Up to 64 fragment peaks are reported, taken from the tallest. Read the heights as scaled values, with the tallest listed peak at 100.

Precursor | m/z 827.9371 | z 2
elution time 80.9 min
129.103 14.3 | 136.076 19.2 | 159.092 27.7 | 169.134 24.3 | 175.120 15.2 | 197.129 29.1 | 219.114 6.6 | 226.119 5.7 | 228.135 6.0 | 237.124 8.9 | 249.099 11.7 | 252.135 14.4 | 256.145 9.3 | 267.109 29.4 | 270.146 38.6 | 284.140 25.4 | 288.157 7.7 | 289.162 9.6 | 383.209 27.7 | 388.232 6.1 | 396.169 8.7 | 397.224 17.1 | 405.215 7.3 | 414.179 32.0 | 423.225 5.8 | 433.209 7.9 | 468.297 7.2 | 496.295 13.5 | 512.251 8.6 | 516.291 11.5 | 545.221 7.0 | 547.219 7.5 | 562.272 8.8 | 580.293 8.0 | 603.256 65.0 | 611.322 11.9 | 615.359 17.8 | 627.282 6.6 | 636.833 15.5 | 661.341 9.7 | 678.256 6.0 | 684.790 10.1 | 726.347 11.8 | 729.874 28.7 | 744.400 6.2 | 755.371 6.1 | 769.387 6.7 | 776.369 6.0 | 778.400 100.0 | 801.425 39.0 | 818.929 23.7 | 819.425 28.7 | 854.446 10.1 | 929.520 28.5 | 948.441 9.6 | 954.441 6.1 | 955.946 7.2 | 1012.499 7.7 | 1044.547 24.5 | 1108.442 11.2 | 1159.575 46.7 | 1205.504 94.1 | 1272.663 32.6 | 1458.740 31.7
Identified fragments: 175.12 y1; 289.16 y2; 388.23 y3; 516.29 y4; 615.36 y5; 744.40 y6; 801.43 y7; 929.52 y8; 1044.55 y9; 1159.58 y10; 580.29 y10++; 1272.66 y11; 636.83 y11++; 1458.74 y12; 729.87 y12++; 778.40 y13++; 197.13 b2; 383.21 b3; 496.30 b4; 611.32 b5; 726.35 b6; 854.45 b7; 769.39 y13-H2O++; 169.13 a2; 468.30 a4; 818.93 parent-H2O++; 819.43 parent-NH3++; 228.14 VQ internal; 256.15 PW-CO internal; 284.14 PW internal; 397.22 PWL internal; 512.25 PWLD internal; 627.28 PWLDD internal; 755.37 PWLDDK internal; 159.09 imm W
Top candidate: VPWLDDKGEVQVNR
Certainty: 99%
Formula: C73H115N21O23 | Theoretical neutral mass: 1653.8475 Da | Error: +7.4 ppm | Measured neutral mass: 1653.860 Da | Stretches of unproven order: none

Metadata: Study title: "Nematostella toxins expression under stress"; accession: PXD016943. The biological source of the sample is Nematostella vectensis. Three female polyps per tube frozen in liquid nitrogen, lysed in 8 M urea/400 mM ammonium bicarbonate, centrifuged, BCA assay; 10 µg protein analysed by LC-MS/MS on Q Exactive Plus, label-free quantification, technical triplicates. Sample details: material: whole polyps (3 females pooled); strain: North Carolina population; treatment: control (20 °C, normal conditions). For digestion, trypsin was used. Fragmented by HCD.